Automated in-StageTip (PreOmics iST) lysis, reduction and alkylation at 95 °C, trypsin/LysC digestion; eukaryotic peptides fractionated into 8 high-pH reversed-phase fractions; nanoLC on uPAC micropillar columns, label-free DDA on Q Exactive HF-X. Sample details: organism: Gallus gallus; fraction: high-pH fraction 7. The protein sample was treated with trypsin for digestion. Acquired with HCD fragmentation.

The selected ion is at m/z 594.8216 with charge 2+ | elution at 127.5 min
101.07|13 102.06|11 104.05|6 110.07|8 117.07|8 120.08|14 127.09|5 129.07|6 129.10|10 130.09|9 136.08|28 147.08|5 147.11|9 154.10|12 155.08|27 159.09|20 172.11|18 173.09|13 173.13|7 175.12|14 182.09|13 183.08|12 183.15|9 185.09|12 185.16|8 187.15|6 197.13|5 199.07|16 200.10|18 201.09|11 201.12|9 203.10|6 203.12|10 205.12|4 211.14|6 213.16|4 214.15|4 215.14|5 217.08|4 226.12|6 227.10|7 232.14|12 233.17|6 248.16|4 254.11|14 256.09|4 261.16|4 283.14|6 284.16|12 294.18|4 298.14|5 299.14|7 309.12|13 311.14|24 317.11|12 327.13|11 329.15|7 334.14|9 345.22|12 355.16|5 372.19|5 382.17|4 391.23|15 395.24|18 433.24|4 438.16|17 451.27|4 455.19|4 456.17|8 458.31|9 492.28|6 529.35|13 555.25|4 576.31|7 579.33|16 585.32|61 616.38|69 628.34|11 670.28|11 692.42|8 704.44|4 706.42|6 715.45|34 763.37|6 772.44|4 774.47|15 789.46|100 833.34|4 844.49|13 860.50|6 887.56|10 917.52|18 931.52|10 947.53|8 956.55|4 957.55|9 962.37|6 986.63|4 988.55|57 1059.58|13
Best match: EAAGAPLGSFLR, probability 0.99
Intensity explained: 26%; Bonds covered: 7 of 11; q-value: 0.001; Species: Gallus gallus; Specificity: one end was not made by the enzyme
Annotation: 175.12 is y1; 579.33 is y5; 692.42 is y6; 789.46 is y7; 395.24 is y7 2+; 860.50 is y8; 917.52 is y9; 201.09 is b2; 329.15 is b4; 772.44 is y7-NH3; 183.08 is b2-H2O; 254.11 is b3-H2O; 311.14 is b4-H2O; 382.17 is b5-H2O; 102.06 is a1; 173.09 is a2; 200.10 is internal AAG; 226.12 is internal GAP; 120.08 is immonium F